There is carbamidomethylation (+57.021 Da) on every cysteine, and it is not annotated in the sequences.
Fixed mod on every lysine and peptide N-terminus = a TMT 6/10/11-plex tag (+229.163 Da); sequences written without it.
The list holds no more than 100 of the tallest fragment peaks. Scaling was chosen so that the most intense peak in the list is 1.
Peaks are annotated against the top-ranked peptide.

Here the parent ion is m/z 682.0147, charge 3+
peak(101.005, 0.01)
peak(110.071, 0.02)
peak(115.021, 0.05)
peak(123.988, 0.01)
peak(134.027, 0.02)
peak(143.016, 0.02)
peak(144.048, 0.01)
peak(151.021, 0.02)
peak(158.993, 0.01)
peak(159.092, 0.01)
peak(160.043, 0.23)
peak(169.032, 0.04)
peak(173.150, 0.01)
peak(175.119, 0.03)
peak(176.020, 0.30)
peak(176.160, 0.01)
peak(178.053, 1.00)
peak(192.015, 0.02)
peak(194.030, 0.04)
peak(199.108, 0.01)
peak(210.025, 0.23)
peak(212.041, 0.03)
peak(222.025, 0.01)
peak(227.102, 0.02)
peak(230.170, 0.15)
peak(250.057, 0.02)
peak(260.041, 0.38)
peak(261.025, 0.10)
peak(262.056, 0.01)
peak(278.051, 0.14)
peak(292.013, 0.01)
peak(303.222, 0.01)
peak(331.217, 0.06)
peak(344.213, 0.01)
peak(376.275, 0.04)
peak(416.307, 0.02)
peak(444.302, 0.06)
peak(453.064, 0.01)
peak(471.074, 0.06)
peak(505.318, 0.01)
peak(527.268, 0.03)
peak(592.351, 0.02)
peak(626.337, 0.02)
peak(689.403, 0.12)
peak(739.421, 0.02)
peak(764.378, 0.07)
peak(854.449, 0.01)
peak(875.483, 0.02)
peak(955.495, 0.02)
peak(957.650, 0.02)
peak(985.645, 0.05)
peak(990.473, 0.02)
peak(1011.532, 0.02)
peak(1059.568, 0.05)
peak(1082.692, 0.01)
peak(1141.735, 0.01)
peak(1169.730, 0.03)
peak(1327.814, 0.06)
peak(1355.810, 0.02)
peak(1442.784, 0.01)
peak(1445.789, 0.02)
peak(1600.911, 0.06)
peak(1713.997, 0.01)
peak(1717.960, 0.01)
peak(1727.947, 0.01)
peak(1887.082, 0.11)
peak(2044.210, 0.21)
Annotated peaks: 230.17: intact tag | 764.38: b(5) | 175.12: y(1) | 527.27: y(4) | 955.50: y(8) | 110.07: Imm-H | 990.47: b(7) | 739.42: y(6) | 626.34: y(5) | 854.45: y(7) | 344.21: b(1)
Likeliest peptide: NFGTDPEVTDLVHNTR (0.90)
Chemical formula: C85[13C]4H139N24[15N]O30
Calculated mass: 2043.0224 Da
Mass error: -0.1 ppm
Cleavages seen: 9 of 15
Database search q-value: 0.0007
Protein: Carboxypeptidase D (CPD, O75976)
Location: 584-599
Order not shown by the fragments: F2-D5, P6-E7, H13-T15

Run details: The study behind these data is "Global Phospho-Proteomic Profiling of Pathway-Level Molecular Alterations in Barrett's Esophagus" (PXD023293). The material is from Homo sapiens. Conditions of this sample: material: esophageal biopsy; multiplexed: Barrett's esophagus, paired adjacent normal and non-Barrett's control biopsies. Enzyme: trypsin. MS instrument: Q Exactive HF-X. The peak lists were processed by MaxQuant, which moves fragments of known charge to their 1+ m/z.